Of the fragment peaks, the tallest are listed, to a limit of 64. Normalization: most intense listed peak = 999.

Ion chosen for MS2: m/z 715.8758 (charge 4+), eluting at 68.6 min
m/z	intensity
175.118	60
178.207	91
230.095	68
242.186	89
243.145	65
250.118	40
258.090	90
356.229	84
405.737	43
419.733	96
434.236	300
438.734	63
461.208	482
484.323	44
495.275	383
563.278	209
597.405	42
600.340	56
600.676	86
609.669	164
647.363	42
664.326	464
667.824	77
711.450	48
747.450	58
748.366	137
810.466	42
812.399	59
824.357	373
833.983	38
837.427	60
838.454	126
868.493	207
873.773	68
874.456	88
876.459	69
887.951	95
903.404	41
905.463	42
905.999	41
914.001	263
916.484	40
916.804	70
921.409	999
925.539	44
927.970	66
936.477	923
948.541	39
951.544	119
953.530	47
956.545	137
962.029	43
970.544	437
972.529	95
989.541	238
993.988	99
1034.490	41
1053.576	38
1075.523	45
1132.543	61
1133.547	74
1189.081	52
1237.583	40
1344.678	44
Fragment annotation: 175.118 y1 +R; 434.236 y4 +GTT; 563.278 y5 +E; 664.326 y6 +T; 824.357 y7 +C(+57.02); 921.409 y8 +P; 461.208 y8++; 1034.490 y9 +L; 837.427 y14++; 887.951 y15++ +T; 936.477 y16++ +P; 993.988 y17++ +D; 1075.523 y18++ +Y; 1132.543 y19++ +N; 1189.081 y20++ +L; 873.773 y22+++ +NK; 242.186 b2 +LK; 356.229 b3 +N; 484.323 b4 +K; 597.405 b5 +L; 711.450 b6 +N; 989.541 b8 +YD; 495.275 b8++; 833.983 b14++; 914.001 b15++ +C(+57.02); 609.669 b15+++; 970.544 b16++ +L; 647.363 b16+++; 903.404 y8-H2O; 927.970 y16-NH3++; 962.029 b16-NH3++; 230.095 internal PC(+57.02)-CO; 243.145 internal KN; 258.090 internal PC(+57.02)
Peptide: LKNKLNYDPTIRPIC(+57.02)LPC(+57.02)TEGTTR
Confidence in the match: 0.99
Alternative assignments: none close
PTMs: carbamidomethylation on C15 and carbamidomethylation on C18
Chemical formula: C123H206N36O38S2
Calculated mass: 2859.4735 Da
Precursor mass error: +0.2 ppm
Explained intensity: 75%
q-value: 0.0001
Measured neutral mass: 2859.474 Da

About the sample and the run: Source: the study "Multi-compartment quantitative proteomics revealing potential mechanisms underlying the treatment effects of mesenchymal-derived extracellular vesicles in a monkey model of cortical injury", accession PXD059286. organism=Macaca mulatta. Aged female rhesus monkeys received a cortical injury to the hand area of primary motor cortex and were given intravenous vehicle (PBS) or mesenchymal stromal cell-derived extracellular vesicles; brain tissue, CSF and plasma proteomes were profiled over time. These runs are depleted plasma collected 14 days after injury, before the second infusion, from six monkeys. Protein digestion was performed with trypsin. For these measurements the instrument was Orbitrap Fusion Lumos and fragmentation was done by HCD.